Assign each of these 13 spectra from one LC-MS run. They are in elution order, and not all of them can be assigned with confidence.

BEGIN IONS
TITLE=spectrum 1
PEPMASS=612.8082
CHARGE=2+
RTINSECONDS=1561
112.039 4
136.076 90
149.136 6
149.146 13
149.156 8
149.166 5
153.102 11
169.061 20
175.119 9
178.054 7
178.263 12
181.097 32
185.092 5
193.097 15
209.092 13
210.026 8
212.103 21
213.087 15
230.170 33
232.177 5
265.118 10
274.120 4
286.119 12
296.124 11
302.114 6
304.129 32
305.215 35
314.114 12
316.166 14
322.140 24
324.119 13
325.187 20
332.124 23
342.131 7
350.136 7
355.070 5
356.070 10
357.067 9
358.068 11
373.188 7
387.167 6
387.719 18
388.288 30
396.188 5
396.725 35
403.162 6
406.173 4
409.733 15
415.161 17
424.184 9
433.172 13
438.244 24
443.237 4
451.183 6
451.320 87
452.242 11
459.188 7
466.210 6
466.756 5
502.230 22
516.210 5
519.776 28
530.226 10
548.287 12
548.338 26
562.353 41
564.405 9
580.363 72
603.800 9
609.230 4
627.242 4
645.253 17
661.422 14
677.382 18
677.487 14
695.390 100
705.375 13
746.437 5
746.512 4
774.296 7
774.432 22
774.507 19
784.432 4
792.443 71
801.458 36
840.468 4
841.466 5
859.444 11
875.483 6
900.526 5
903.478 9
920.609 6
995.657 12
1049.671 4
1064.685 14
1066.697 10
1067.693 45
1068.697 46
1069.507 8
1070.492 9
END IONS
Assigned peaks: none
Likeliest peptide: no confident match

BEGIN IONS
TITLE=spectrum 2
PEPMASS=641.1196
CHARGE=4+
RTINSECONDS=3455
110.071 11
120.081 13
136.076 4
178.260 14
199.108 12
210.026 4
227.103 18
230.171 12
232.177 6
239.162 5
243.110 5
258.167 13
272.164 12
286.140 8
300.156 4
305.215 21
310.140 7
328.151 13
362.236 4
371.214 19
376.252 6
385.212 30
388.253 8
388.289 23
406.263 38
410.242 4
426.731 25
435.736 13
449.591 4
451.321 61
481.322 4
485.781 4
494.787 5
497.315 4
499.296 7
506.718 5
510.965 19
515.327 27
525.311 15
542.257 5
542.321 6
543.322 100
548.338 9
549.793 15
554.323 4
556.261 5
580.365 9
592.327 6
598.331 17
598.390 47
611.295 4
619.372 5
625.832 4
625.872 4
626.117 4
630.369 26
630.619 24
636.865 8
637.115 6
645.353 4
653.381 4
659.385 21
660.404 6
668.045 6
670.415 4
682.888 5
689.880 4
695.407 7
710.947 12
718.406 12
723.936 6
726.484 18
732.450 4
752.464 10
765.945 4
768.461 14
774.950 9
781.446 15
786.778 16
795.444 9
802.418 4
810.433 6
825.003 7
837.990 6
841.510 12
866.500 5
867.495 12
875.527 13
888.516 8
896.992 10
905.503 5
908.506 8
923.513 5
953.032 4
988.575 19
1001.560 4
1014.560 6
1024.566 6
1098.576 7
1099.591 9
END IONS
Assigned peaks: 451.321 y1 +K[TMTpro], 580.365 y2 +E, 866.500 y5 +ASQ, 376.252 b1 +[TMTpro]-A, 645.353 b4 +PGD, 682.888 b8²⁺, 718.406 b9²⁺ +A, 774.950 b10²⁺ +L, 765.945 b10-H2O²⁺, 636.865 prec-NH3⁴⁺, 120.081 immonium F, 305.215 intact tag, 637.115 prec-NH3⁴⁺ isotope
Likeliest peptide: [TMTpro]-APGDTAK[TMTpro]DALFASQEK[TMTpro]
Probability: 90%
Modifications: a TMTpro tag on the N-terminus, a TMTpro tag on K7 and a TMTpro tag on K16 | Protein's organism: Mus musculus

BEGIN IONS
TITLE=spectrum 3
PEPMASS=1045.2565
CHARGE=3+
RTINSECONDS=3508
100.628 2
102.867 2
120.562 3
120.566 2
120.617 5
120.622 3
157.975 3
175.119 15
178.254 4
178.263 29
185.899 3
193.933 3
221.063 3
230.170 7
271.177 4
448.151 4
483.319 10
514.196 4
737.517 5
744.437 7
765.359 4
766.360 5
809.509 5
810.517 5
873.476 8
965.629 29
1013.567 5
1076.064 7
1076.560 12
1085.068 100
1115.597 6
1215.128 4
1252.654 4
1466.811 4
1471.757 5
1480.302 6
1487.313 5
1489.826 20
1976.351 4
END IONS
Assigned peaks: 175.119 y1 +R, 744.437 y7, 873.476 y8 +E, 1115.597 y10 +LE, 1085.068 y20²⁺, 737.517 b1 +[TMTpro]-K[TMTpro], 965.629 b3 +LD, 483.319 b3²⁺, 271.177 y2-NH3, 1076.064 y20-H2O²⁺, 1076.560 y20-NH3²⁺
Likeliest peptide: [TMTpro]-K[TMTpro]LDPAQSASRENLLEEQGSIALR
Probability: 90%
Modifications: a TMTpro tag on the N-terminus and a TMTpro tag on K1 | Protein's organism: Mus musculus

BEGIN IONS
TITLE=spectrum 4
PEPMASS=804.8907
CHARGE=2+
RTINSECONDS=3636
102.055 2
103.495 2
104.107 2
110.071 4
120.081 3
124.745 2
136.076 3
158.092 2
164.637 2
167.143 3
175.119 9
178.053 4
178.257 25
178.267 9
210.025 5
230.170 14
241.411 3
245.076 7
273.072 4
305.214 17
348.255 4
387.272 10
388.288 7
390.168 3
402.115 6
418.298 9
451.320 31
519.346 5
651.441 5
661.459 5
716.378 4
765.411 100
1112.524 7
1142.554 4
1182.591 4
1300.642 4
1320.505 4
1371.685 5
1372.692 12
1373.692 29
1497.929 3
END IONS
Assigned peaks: none
Likeliest peptide: no reliable match

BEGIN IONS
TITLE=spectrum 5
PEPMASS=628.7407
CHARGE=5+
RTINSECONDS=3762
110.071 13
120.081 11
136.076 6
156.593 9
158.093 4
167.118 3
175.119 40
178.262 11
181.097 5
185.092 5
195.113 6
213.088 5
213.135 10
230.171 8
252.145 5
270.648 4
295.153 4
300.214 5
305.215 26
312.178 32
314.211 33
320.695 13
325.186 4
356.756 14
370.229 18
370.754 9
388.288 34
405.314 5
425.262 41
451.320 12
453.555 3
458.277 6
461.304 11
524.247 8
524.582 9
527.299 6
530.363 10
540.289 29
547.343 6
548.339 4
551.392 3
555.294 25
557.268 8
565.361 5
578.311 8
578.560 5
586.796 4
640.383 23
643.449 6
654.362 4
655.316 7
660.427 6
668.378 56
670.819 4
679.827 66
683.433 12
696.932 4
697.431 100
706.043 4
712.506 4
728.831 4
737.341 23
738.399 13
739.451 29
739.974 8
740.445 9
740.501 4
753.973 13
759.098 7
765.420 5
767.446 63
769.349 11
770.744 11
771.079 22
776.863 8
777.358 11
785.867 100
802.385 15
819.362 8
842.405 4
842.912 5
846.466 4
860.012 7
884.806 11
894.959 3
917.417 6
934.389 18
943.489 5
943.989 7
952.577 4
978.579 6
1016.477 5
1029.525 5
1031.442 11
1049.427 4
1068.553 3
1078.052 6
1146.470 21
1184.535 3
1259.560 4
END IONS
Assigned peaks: none
Likeliest peptide: unassigned

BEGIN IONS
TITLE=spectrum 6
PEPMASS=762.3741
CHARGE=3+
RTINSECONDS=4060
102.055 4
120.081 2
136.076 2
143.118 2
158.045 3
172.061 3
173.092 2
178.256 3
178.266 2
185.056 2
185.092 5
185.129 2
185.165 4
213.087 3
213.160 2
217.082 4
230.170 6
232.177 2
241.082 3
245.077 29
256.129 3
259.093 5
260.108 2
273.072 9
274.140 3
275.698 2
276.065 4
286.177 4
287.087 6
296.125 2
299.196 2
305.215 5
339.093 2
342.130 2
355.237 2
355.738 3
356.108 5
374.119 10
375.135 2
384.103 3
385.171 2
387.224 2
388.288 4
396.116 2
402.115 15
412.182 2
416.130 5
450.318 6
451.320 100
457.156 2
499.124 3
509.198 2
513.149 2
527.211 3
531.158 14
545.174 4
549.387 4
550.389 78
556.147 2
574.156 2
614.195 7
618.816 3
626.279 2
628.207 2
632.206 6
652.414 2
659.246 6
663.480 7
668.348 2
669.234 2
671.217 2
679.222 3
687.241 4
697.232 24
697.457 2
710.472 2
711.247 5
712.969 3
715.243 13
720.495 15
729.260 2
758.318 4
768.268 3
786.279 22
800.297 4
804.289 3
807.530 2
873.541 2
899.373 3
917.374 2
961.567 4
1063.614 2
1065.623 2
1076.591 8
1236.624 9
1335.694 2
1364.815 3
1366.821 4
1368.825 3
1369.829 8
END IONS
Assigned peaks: none
Likeliest peptide: no reliable match

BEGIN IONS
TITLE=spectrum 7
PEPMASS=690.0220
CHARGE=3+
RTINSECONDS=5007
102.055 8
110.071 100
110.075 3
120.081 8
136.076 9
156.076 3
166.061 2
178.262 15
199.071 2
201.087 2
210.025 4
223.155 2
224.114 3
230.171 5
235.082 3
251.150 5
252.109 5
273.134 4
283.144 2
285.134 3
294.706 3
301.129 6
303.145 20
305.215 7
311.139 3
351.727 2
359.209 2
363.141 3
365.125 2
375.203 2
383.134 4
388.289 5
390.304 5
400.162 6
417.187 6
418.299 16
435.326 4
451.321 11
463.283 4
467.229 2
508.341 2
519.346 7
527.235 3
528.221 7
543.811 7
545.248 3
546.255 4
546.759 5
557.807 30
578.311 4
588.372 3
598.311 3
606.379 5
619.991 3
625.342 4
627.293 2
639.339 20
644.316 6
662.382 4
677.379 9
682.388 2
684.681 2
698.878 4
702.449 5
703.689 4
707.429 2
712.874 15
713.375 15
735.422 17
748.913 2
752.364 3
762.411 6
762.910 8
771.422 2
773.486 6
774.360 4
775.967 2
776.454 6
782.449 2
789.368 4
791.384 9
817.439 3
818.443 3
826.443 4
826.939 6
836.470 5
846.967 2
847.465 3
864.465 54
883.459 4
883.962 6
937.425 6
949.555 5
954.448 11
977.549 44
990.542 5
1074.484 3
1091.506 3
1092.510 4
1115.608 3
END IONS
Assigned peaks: none
Likeliest peptide: no peptide assigned

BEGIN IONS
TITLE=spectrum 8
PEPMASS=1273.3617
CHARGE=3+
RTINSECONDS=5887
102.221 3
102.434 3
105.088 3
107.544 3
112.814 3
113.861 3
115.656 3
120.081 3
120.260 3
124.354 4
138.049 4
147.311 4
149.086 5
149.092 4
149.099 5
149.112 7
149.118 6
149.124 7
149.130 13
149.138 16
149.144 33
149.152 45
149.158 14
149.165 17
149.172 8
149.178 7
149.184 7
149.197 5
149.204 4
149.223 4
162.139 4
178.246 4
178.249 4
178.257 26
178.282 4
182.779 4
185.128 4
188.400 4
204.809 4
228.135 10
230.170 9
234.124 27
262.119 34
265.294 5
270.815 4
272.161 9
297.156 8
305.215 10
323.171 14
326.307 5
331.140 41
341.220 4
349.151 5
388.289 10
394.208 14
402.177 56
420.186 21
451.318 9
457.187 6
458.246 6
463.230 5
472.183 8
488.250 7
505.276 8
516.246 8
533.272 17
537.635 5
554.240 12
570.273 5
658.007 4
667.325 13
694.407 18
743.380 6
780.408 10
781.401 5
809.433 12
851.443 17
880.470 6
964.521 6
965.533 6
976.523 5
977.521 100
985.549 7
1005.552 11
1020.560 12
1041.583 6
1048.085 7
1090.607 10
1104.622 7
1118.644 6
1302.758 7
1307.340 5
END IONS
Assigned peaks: none
Likeliest peptide: no confident match

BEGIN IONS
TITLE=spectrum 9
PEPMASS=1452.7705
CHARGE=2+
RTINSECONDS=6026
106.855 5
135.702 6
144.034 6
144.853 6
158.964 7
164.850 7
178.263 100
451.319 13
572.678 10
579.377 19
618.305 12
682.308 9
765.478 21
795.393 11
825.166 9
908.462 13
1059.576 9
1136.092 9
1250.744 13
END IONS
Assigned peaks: 451.319 y1 +K[TMTpro], 579.377 y2 +Q, 765.478 y4 +SV, 1250.744 y8, 682.308 b3 +[TMTpro]-DM[Oxidation]D, 795.393 b4 +L, 908.462 b5 +I, 618.305 b3-CH4SO
Likeliest peptide: [TMTpro]-DM[Oxidation]DLIDVNEAFAPQFLSVQK[TMTpro]
Probability: 90%
Modifications: a TMTpro tag on the N-terminus, oxidation on M2 and a TMTpro tag on K20 | Protein's organism: Mus musculus

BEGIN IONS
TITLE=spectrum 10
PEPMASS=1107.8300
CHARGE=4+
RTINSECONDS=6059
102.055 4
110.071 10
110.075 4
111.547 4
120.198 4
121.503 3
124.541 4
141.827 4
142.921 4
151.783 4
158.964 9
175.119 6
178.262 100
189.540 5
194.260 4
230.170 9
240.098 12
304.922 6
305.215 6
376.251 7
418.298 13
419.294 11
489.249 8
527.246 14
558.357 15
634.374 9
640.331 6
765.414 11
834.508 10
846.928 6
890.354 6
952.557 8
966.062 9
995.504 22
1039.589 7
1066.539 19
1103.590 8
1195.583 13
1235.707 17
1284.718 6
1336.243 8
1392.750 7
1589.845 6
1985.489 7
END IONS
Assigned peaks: none
Likeliest peptide: not identified

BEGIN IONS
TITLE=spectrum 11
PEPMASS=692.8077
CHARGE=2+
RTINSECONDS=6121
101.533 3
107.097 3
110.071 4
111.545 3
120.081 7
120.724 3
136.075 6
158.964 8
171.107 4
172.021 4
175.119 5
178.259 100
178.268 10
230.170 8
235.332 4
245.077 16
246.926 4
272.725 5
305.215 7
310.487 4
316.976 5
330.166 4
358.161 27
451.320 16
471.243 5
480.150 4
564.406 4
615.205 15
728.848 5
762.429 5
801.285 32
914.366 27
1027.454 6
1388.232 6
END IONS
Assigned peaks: none
Likeliest peptide: no peptide assigned

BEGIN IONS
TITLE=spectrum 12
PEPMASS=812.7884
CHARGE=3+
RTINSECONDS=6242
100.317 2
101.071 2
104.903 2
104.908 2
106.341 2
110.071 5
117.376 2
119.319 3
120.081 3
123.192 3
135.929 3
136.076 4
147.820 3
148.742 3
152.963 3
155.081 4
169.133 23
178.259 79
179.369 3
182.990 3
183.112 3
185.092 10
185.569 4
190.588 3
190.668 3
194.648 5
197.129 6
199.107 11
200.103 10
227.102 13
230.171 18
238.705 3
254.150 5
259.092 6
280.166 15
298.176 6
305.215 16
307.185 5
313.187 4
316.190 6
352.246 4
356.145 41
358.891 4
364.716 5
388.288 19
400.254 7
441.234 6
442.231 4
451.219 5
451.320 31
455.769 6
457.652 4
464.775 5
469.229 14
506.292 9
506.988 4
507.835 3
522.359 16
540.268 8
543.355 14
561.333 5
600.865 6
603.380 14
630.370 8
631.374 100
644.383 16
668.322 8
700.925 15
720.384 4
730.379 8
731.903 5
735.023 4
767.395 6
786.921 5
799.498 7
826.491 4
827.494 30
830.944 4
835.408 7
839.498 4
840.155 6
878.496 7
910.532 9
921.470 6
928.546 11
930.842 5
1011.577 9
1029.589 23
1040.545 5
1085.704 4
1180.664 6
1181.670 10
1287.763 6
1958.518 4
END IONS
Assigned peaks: none
Likeliest peptide: no peptide assigned

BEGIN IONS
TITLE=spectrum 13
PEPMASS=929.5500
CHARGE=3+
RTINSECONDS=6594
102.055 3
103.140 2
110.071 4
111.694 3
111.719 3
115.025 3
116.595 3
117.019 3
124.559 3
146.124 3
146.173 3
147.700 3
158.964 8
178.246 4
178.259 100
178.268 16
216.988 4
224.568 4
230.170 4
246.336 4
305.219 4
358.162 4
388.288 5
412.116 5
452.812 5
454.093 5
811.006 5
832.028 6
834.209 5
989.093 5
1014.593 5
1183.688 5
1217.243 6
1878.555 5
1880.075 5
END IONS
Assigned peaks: none
Likeliest peptide: no peptide assigned

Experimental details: The sample was prepared from Mus musculus. Recorded for this sample: material: heart. Protease: trypsin. Instrument and fragmentation method: Orbitrap Fusion Lumos, HCD.